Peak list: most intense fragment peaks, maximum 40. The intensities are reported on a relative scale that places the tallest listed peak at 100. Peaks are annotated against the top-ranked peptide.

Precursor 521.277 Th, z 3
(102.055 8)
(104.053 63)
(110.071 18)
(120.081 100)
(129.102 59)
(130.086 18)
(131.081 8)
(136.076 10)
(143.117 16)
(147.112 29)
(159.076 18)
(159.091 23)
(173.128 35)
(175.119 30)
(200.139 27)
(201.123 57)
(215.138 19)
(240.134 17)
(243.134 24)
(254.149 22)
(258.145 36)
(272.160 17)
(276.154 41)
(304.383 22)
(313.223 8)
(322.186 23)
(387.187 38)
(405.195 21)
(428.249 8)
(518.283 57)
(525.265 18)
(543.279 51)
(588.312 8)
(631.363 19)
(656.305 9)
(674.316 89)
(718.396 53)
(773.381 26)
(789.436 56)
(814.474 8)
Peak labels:
ion	m/z
b6	674.316
imm(M)	104.053
y1-H2O	129.102
internal-SL	201.123
y4	518.283
y7	789.436
y6	718.396
b5	543.279
y2	276.154
y3-H2O	387.187
y2-H2O	258.145
internal-SL-CO	173.128
y1	147.112
b2	200.139
b7	773.381
internal-LE	243.134
internal-ASL-H2O	254.149
y3	405.195
y5	631.363
internal-LE-CO	215.138
b5-H2O	525.265
internal-AS	159.076
y1-NH3	130.086
internal-ASL	272.160
b6-H2O	656.305
b3	313.223
imm(E)	102.055
internal-AS-CO	131.081
b4	428.249
Call: KAIDDMVASLLEEK 0.99
Mods: none; Elemental formula: C67H116N16O24S; Explained intensity: 77%; Bonds covered: 12 of 13; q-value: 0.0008; Protein match: Cytochrome b5 heme-binding domain-containing protein (PCOR1329_LOCUS17516, A0ABN9R4H5); Location: 400-413; Neutral mass: 1560.809 Da

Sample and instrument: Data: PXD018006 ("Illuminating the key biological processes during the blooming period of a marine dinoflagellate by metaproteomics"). Sample source (organism): Prorocentrum donghaiense. Sample details: material: cells (field phytoplankton); setting: coastal sea, dinoflagellate bloom area; extract: tryptic peptides, high-pH reversed-phase fraction. Proteolytic enzyme: trypsin. Peptides were fragmented with HCD and the spectra were recorded on Q Exactive HF.